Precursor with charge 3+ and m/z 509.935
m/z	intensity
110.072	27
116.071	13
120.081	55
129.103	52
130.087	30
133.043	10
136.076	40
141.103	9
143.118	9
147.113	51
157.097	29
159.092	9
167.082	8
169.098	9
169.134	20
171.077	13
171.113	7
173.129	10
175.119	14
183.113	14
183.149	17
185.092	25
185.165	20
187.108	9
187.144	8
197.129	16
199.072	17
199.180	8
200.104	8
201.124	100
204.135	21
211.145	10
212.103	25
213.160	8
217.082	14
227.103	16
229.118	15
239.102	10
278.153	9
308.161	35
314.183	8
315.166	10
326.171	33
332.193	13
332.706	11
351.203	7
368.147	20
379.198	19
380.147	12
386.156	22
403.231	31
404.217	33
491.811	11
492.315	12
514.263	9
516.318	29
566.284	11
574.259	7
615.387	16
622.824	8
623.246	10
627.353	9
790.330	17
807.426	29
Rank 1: SPVIDC[+57.0215]TKLGYFK, 99%
Molecular formula: C70H110N16O20S | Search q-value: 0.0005 | Neutral mass: 1526.783 Da | Order not fixed by the main ion series: S1-P2, D5-K8, G10-F12
Annotated peaks: 120.081 = F immonium; 129.103 = y1-H2O; 147.113 = y1; 136.076 = Y immonium; 130.087 = y1-NH3; 157.097 = a2; 185.092 = b2; 566.284 = y9++; 133.043 = C(cam) immonium; 514.263 = y4; 627.353 = y5; 314.183 = y5++; 622.824 = y10++; 167.082 = b2-H2O

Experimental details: The study covers Caenorhabditis elegans and Homo sapiens. The peptides come from proteins digested with trypsin. Peptides were fragmented with HCD and the spectra were recorded on Q Exactive HF.